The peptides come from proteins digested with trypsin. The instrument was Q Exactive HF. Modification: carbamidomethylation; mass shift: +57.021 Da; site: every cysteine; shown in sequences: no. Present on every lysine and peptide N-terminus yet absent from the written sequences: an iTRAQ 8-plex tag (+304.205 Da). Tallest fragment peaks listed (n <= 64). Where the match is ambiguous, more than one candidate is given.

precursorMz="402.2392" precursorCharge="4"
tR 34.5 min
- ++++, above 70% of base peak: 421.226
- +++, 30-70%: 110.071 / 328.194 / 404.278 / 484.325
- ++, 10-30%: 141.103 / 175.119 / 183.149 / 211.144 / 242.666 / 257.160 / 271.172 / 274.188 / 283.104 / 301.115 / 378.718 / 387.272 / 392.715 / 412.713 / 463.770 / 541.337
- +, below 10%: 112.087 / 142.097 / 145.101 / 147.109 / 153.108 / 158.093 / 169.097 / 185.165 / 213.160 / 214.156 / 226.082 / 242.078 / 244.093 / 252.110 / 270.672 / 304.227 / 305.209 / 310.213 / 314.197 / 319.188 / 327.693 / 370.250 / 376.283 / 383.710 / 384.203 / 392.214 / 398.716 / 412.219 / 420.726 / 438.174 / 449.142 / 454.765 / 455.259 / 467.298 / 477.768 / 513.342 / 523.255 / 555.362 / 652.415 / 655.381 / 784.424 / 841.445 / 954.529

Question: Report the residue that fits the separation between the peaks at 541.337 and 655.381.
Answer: The spacing of 114.044 matches asparagine (N), whose residue mass is 114.043.

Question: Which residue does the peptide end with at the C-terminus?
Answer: R (arginine).

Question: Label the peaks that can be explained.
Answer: 175.119: y1 +R, 274.188: y2 +V, 387.272: y3 +I, 484.325: y4 +P, 242.666: y4++, 555.362: y5 +A, 652.415: y6 +P, 404.278: b1 +V, 541.337: b2 +H, 271.172: b2++, 655.381: b3 +N, 328.194: b3++, 784.424: b4 +E, 392.715: b4++, 841.445: b5 +G, 421.226: b5++, 954.529: b6 +L, 477.768: b6++, 158.093: y1-NH3, 257.160: y2-NH3, 370.250: y3-NH3, 467.298: y4-NH3, 319.188: b3-H2O++, 383.710: b4-H2O++, 384.203: b4-NH3++, 412.219: b5-H2O++, 412.713: b5-NH3++, 376.283: a1, 513.342: a2, 141.103: int. PA-CO, 169.097: int. PA, 183.149: int. LP-CO, 185.165: int. IV-CO, 211.144: int. LP, 213.160: int. IV, 226.082: int. NE-H2O, 244.093: int. NE, 252.110: int. HN, 283.104: int. NEG-H2O, 301.115: int. NEG, 310.213: int. PIV, 438.174: int. HNEG, 110.071: Imm-H, 112.087: Imm-R-NH3, 305.209: cleaved tag

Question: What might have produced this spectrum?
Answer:
1. VHNEGLPAPIVR (very high, 99%)

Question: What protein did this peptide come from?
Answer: Ig-like domain-containing protein (A0A452F074), residues 214 to 225; it is shared, with other genes numbering 3.

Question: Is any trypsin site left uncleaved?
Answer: No.

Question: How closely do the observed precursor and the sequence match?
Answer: Theory gives m/z 402.2399; the error is then -1.8 ppm.

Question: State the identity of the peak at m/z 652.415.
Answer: It is y6 at m/z 652.415: the last 6 residues (PAPIVR), charge 1+.